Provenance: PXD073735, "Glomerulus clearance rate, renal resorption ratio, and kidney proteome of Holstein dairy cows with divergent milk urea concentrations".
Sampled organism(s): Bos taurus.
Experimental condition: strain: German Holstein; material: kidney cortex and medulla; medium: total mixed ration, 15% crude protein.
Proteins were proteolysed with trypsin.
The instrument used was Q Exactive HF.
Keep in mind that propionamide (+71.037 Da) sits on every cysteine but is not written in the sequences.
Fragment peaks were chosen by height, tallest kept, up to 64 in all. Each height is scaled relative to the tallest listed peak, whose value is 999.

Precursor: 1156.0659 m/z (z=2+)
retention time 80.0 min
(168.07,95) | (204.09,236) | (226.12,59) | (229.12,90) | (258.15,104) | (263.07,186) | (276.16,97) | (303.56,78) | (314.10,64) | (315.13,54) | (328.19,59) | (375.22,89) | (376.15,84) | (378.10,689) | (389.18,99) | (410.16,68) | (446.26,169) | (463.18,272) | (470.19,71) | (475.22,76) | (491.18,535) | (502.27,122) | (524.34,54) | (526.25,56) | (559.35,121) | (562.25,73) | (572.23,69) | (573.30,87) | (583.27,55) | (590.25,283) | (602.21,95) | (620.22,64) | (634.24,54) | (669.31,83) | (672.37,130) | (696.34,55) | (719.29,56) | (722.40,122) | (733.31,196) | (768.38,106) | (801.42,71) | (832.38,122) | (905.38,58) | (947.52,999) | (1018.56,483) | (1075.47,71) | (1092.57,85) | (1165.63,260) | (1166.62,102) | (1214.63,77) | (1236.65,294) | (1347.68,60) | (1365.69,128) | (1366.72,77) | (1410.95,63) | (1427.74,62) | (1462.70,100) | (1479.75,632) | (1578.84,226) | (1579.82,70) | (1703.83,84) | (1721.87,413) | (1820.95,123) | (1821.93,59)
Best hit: DM(ox)DLVE(me)VNEAFAPQYLAVEK
P(correct): 90%
Modified residues: oxidation on M2 and methylation on E6 | Calculated monoisotopic mass: 2310.1090 Da | Precursor error: +3.6 ppm | Cleavages seen: 16 of 19 | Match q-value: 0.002 | From protein: 3-ketoacyl-CoA thiolase, mitochondrial (ACAA2, Q3T0R7) | Position in protein: 313-332 | Taxon: Bos taurus
Peaks accounted for: 229.12 -> int DL, 258.15 -> y2-H2O, 263.07 -> b2, 276.16 -> y2, 314.10 -> b3-CH4SO, 315.13 -> int NEA, 328.19 -> int DLV, 375.22 -> y3, 376.15 -> int M(ox)DL, 378.10 -> b3, 389.18 -> int PQY, 446.26 -> y4, 463.18 -> a4, 475.22 -> int M(ox)DLV, 491.18 -> b4, 502.27 -> int PQYL, 526.25 -> b5-CH4SO, 559.35 -> y5, 562.25 -> a5, 572.23 -> b5-H2O, 573.30 -> int PQYLA, 590.25 -> b5, 669.31 -> b6-CH4SO, 672.37 -> int PQYLAV, 722.40 -> y6, 733.31 -> b6, 768.38 -> b7-CH4SO, 832.38 -> b7, 947.52 -> y8, 1018.56 -> y9, 1075.47 -> b9, 1165.63 -> y10, 1236.65 -> y11, 1347.68 -> y12-H2O, 1365.69 -> y12, 1479.75 -> y13, 1721.87 -> y15, 1820.95 -> y16